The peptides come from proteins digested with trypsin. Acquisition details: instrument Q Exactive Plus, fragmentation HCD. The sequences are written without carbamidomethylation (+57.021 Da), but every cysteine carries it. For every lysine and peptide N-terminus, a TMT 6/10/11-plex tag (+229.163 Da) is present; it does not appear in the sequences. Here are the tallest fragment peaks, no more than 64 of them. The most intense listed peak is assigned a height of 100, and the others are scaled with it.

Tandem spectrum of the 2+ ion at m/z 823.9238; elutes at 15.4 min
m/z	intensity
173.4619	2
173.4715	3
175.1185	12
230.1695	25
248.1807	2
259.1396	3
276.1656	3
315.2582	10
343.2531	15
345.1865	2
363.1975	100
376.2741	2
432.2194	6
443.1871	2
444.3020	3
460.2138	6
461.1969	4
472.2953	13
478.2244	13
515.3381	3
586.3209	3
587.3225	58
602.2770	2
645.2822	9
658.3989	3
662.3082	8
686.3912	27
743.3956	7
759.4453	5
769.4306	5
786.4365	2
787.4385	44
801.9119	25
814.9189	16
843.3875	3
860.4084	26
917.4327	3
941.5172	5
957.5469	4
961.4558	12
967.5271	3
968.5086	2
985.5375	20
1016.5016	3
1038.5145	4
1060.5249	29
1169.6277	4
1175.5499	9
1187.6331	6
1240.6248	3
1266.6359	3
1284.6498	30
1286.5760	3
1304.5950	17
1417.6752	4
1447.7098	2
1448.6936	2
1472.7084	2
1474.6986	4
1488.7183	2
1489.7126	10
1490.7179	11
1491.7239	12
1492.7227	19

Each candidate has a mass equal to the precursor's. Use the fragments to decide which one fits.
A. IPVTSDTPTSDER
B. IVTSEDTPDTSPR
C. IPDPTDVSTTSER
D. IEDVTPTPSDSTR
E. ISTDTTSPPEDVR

D; IEDVTPTPSDSTR. Matched fragment ions of the b and y series: 4 for A, 5 for B, 5 for C, 18 for D and 4 for E.

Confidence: 99%
Ion assignments:
175.12  y1
230.17  cleaved tag
259.14  y2-NH3
276.17  y2
315.26  a1
343.25  b1
345.19  y3-H2O
363.20  y3
444.30  a2
460.21  y4-H2O
461.20  y4-NH3
472.30  b2
478.22  y4
587.32  b3
645.28  y6-NH3
658.40  a4
662.31  y6
686.39  b4
759.45  a5
769.43  b5-H2O
787.44  b5
814.92  precursor-H2O²⁺
843.39  y8-NH3
860.41  y8
957.55  a7
961.46  y9
967.53  b7-H2O
985.54  b7
1060.52  y10
1169.63  b9
1175.55  y11
1266.64  b10-H2O
1284.65  b10
1286.58  y12-H2O
1304.60  y12